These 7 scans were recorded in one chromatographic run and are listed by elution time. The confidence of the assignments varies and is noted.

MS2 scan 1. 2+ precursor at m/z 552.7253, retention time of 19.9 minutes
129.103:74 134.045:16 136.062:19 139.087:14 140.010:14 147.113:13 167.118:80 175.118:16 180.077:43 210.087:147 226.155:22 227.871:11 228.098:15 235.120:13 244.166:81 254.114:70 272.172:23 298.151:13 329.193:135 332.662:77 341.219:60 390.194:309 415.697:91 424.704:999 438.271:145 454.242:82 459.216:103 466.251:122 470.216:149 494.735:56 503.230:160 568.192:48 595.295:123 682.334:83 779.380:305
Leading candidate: ASS(ph)PSEHGPR
How sure: good
Intensity explained: 59%; Order not fixed by the main ion series: A1-S3
Annotation: 175.12 [y1], 228.10 [b3-H3PO4], 272.17 [y2], 298.15 [y5++], 329.19 [y3], 332.66 [y6-H2O++], 390.19 [y7++], 424.70 [y8-H3PO4++], 466.25 [y4], 595.30 [y5], 682.33 [y6], 779.38 [y7]

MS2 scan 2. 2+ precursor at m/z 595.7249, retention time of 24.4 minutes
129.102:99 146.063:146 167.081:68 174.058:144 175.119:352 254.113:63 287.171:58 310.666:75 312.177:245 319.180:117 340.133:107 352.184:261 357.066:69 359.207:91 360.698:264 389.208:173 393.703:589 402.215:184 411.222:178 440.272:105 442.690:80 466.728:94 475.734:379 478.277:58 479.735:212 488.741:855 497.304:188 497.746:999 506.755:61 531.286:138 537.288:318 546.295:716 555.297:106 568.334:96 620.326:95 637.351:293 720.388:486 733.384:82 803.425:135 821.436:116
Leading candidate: (ac)-MTT(ph)S(ph)QKHR
How sure: fair
Next best: (ac)-MT(ph)TS(ph)QKHR - speculative
Annotation (first sequence): 146.06 [a1], 174.06 [b1], 175.12 [y1], 312.18 [y2], 319.18 [y5-H3PO4++], 440.27 [y3], 568.33 [y4], 637.35 [y5-H3PO4]

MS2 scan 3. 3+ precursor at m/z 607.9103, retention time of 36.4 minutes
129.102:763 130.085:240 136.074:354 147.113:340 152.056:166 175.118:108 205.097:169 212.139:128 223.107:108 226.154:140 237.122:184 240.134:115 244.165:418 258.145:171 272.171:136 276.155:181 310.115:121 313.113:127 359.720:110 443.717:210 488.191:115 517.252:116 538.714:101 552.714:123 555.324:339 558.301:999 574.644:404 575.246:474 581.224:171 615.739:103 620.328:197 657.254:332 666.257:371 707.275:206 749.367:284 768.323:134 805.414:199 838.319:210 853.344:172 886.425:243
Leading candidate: S(ph)YSC(cam)QVMHEGSTVEK
How sure: fair
Next best: SYS(ph)C(cam)QVMHEGSTVEK - speculative
Annotation (first sequence): 129.10 [y1-H2O], 130.09 [y1-NH3], 136.07 [imm Y], 147.11 [y1], 258.15 [y2-H2O], 276.16 [y2], 443.72 [y8++], 488.19 [b8-H3PO4++], 552.71 [b9-H3PO4++], 575.25 [parent-H3PO4+++], 581.22 [b10-H3PO4++], 620.33 [y6], 707.28 [b6-H3PO4], 749.37 [y7], 886.43 [y8]

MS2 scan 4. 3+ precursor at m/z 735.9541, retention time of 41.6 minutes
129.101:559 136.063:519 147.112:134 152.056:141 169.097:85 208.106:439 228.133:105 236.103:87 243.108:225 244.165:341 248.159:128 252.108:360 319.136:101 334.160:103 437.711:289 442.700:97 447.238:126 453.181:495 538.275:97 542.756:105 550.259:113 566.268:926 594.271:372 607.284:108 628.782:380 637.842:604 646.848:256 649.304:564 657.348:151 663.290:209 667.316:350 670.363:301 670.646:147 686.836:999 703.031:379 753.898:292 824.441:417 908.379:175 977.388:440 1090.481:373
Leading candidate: HNSNITSS(ph)PLS(ph)GDENNMTK
How sure: fair
Next best: HNSNITS(ph)SPLS(ph)GDENNMTK - speculative
Annotation (first sequence): 129.10 [y1-H2O], 147.11 [y1], 248.16 [y2], 252.11 [b2], 334.16 [b6++], 453.18 [b4], 538.28 [a5], 566.27 [b5], 594.27 [y11-H3PO4++], 607.28 [y5], 649.30 [b6-H2O], 667.32 [b6], 908.38 [y8], 977.39 [y9-H3PO4], 1090.48 [y10-H3PO4]

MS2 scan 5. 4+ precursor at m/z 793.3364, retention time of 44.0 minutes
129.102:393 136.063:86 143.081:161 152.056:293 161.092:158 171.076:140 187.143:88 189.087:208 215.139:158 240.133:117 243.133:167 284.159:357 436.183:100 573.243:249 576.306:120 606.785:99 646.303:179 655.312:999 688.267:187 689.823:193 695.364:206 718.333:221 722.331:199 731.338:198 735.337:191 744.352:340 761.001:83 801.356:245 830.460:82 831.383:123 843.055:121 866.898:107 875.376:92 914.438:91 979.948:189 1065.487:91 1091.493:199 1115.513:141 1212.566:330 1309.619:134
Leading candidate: STLESEKPGS(ph)PEAAETS(ph)PPSNIIDHC(cam)EK
How sure: fair
Next best: STLES(ph)EKPGSPEAAETS(ph)PPSNIIDHC(cam)EK - speculative
Annotation (first sequence): 129.10 [y1-H2O], 143.08 [int(AA)], 161.09 [a2], 171.08 [b2-H2O], 187.14 [int(TL-CO)], 189.09 [b2], 215.14 [int(TL)], 243.13 [int(LE)], 284.16 [b3-H2O], 436.18 [y3], 573.24 [y4], 606.79 [y10++], 646.30 [y11-H2O++], 655.31 [y11++], 688.27 [y5], 689.82 [y12-H3PO4++], 801.36 [y6], 914.44 [y7], 1115.51 [y9], 1212.57 [y10], 1309.62 [y11]

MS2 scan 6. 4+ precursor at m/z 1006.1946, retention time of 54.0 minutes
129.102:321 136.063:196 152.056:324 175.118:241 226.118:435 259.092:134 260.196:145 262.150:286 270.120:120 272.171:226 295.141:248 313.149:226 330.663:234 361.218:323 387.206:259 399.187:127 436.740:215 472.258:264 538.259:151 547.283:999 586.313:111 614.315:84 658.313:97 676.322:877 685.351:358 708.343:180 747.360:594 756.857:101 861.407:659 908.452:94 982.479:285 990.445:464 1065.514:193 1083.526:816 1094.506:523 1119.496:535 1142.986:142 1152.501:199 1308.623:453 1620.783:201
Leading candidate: NKIEEAPEATPQPSQPGPSS(ph)PISLS(ph)AEEENAEGEVSR
How sure: speculative
Next best: NKIEEAPEATPQPSQPGPSS(ph)PIS(ph)LSAEEENAEGEVSR - speculative; NKIEEAPEATPQPSQPGPS(ph)S(ph)PISLSAEEENAEGEVSR - speculative; NKIEEAPEATPQPSQPGPS(ph)SPISLS(ph)AEEENAEGEVSR - speculative
Annotation (first sequence): 175.12 [y1], 226.12 [b2-NH3], 259.09 [int(EE)], 262.15 [y2], 295.14 [int(QPS-H2O)], 313.15 [int(QPS)], 361.22 [y3], 399.19 [int(PEAT)], 538.26 [int(PQPSQ)], 547.28 [y5], 586.31 [a5], 614.32 [b5], 658.31 [y6-H2O], 676.32 [y6], 685.35 [b6], 747.36 [y7], 861.41 [y8], 982.48 [b9], 990.45 [y9], 1065.51 [b10-H2O], 1083.53 [b10], 1119.50 [y10], 1152.50 [y22-H3PO4++], 1308.62 [b12], 1620.78 [b15]

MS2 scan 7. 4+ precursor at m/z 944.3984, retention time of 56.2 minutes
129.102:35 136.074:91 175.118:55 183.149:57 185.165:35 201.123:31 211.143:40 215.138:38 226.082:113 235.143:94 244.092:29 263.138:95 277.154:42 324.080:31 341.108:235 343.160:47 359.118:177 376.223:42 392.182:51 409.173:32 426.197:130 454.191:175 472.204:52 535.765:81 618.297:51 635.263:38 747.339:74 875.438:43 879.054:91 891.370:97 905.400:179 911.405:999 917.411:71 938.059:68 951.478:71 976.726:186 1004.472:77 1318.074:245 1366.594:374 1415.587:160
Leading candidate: ENDLYVLPPLQEEEKHS(ph)S(ph)EEEDEKEWQER
How sure: good
Intensity explained: 37%; Order not fixed by the main ion series: E1-N2, V6-L7, P8-D22, W26-E28
Annotation: 136.07 [imm Y], 175.12 [y1], 226.08 [b2-H2O], 244.09 [b2], 341.11 [b3-H2O], 343.16 [int(NDL)], 359.12 [b3], 376.22 [int(LYV)], 392.18 [int(DLY)], 454.19 [b4-H2O], 472.20 [b4], 618.30 [y4], 635.26 [b5], 747.34 [y5], 875.44 [y6], 976.73 [y22+++], 1004.47 [y7], 1415.59 [y22-H3PO4++]

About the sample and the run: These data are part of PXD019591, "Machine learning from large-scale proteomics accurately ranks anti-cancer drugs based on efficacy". The sample under study is from Homo sapiens. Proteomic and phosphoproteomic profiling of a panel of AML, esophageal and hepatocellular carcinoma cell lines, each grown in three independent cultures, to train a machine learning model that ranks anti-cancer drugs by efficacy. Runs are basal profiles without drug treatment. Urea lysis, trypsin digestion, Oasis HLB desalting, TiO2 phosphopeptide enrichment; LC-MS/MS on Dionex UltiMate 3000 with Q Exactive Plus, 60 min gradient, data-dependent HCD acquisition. Recorded for this sample: material: cancer cell line. Proteolytic enzyme: trypsin. Data acquired on Q Exactive Plus.